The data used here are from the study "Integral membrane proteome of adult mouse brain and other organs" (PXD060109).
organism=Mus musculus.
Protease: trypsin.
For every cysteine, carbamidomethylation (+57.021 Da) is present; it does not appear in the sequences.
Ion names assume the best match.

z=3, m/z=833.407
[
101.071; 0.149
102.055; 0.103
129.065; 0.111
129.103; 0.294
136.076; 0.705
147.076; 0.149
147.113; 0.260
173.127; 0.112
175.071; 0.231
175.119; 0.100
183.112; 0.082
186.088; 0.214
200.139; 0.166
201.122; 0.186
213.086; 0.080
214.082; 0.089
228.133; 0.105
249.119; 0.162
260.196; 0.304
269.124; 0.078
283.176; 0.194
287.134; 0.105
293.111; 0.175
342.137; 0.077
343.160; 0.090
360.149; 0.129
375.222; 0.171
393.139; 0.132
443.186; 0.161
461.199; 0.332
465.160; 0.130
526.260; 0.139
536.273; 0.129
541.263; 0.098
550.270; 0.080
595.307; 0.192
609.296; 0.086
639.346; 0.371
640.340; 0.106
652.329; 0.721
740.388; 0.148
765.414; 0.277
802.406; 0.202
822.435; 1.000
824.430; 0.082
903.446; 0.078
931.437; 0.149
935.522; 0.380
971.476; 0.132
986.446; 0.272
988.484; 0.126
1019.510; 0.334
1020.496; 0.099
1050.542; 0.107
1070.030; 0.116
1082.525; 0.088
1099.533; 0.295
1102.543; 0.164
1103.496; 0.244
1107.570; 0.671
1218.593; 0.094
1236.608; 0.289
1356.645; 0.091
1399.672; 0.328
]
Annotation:
147.113 → y1
260.196 → y2
375.222 → y3
595.307 → y5
652.329 → y6
765.414 → y7
822.435 → y8
935.522 → y9
1050.542 → y10
1107.570 → y11
1236.608 → y12
1399.672 → y13
1019.510 → y19++
1070.030 → y20++
175.071 → b2
360.149 → b4
461.199 → b5
986.446 → b10
1099.533 → b11
550.270 → b11++
129.103 → y1-H2O
1218.593 → y12-H2O
214.082 → b3-H2O
342.137 → b4-H2O
443.186 → b5-H2O
541.263 → b11-H2O++
147.076 → a2
186.088 → internal GQ
200.139 → internal NI-CO
228.133 → internal NI
269.124 → internal GQT-H2O
283.176 → internal PGK
287.134 → internal GQT
293.111 → internal YE
343.160 → internal GDLG
393.139 → internal GGYD
465.160 → internal YEGD
526.260 → internal PGKEN
639.346 → internal PGKENI
101.071 → imm(Q)
102.055 → imm(E)
136.076 → imm(Y)
Assignment: SSGQTPGKENIYEGDLGLGGYDLK - very strong, 99%
PTMs: none
Formula: C108H168N28O40
Monoisotopic mass: 2497.1973 Da
Backbone bonds with an ion: 16 of 23
From protein: Sodium/hydrogen exchanger 9 (Slc9a9, Q8BZ00)
Position in protein: 610-633
Observed mass: 2497.199 Da
Order taken from the database: G3-Q4, P6-N10, G20-Y21